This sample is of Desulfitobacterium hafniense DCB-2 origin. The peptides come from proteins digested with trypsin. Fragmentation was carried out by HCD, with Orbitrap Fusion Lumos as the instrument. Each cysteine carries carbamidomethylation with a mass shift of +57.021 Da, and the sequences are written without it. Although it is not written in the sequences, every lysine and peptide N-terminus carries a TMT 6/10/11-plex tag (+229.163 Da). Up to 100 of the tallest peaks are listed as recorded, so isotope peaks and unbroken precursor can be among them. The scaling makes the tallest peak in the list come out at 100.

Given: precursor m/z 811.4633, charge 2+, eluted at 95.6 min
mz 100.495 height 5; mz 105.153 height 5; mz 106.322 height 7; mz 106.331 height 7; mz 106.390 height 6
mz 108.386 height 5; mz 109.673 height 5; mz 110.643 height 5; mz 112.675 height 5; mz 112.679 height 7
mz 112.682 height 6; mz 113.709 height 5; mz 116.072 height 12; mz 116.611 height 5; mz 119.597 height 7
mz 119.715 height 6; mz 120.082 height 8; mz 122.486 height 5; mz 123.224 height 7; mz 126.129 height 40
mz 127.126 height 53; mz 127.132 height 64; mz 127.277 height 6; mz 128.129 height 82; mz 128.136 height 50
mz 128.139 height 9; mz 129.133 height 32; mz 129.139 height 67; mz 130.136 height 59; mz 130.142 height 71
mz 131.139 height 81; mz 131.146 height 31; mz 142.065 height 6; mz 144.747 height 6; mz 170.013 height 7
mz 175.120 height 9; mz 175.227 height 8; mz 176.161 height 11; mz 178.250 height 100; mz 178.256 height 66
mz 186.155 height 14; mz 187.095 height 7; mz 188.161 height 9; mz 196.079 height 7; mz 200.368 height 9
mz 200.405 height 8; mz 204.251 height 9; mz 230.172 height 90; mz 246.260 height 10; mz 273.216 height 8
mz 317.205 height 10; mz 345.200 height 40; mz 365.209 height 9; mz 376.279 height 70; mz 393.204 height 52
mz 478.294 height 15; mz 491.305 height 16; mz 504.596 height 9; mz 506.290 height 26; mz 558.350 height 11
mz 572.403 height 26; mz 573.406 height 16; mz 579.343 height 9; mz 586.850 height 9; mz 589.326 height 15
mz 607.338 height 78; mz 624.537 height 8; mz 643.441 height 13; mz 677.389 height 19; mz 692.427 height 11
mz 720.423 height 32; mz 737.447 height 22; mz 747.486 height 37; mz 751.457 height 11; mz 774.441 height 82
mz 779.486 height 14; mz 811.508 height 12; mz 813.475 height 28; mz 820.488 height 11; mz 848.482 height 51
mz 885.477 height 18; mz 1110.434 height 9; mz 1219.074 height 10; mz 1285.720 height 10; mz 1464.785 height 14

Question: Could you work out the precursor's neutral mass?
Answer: (m/z − 1.00728) × 2 = 1620.912 Da.

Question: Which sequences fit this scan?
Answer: M(+31.99)LTIQPWDK (good)

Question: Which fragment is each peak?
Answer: {"126.129": "tag reporter", "127.126": "tag reporter", "127.132": "tag reporter", "128.129": "tag reporter", "128.136": "tag reporter", "128.139": "tag reporter", "129.133": "tag reporter", "129.139": "tag reporter", "130.136": "tag reporter", "130.142": "tag reporter", "131.139": "tag reporter", "131.146": "tag reporter", "230.172": "whole tag", "365.209": "a1", "376.279": "y1", "393.204": "b1", "478.294": "a2", "491.305": "y2", "506.290": "b2", "579.343": "a3", "589.326": "b3-H2O", "607.338": "b3", "677.389": "y3", "692.427": "a4", "720.423": "b4", "774.441": "y4", "820.488": "a5", "848.482": "b5", "885.477": "y5-NH3"}

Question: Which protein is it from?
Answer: Ribosome-recycling factor (frr, B8FRG2), residues 64 to 72.

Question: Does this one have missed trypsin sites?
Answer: No missed sites.